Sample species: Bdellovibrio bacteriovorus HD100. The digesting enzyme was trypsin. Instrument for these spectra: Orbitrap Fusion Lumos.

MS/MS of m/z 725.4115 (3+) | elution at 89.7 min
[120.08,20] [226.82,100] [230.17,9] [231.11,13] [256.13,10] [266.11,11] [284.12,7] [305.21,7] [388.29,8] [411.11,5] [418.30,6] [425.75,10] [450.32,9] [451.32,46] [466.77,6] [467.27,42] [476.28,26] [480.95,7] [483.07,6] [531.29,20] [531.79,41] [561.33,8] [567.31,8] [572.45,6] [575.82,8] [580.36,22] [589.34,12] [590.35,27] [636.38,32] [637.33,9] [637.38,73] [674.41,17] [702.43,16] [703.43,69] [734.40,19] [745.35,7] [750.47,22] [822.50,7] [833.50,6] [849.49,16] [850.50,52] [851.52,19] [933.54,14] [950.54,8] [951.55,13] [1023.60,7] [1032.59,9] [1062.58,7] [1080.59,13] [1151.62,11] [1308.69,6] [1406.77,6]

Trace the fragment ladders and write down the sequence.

Precursor record: m/z 725.4115 | charge 3+ | neutral mass 2173.213 Da.

y series | from C-terminus | start H2O + H+ (19.018):
y1 451.32: +432.30 = K(+304.21)
y2 580.36: +129.04 = E
y3 637.38: +57.02 = G
y4 750.47: +113.09 = L/I
y5 851.52: +101.05 = T
y7 1023.60: +172.08 = possibly A + T
What remains between the final y ion and the whole peptide (MH+)? 1150.62 = unidentified residues

From the N-terminus, the b series, with one proton (1.007) as its origin:
b1 418.30: +417.29 = L/I with the terminal +304.21
b3 590.35: +172.05 = possibly D + G
b4 703.43: +113.08 = L/I
b5 850.50: +147.07 = F
b6 951.55: +101.05 = T
b7 1080.59: +129.04 = E
b8 1151.62: +71.03 = A

So far the sequence reads [TMTpro]-L{172.05}LFTEA{172.08}TLGEK[TMTpro], with masses in place of the unread parts. Leu and Ile weigh the same, so both are written L.

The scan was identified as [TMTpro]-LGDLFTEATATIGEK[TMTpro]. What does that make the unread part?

- GD: calculated 172.048, observed 172.05
- TA: calculated 172.085, observed 172.08
Calculated mass 2173.213 Da; observed 2173.213 Da.

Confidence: 0.99
Fragment assignments:
- y1, 451.32
- y2, 580.36
- y3, 637.38
- y4, 750.47
- y5, 851.52
- y7, 1023.60
- y13+++, 567.31
- b1, 418.30
- b3, 590.35
- b4, 703.43
- b5, 850.50
- b6, 951.55
- b7, 1080.59
- b8, 1151.62
- b6-H2O, 933.54
- b7-H2O, 1062.58
- a5, 822.50
- imm F, 120.08
- whole tag, 305.21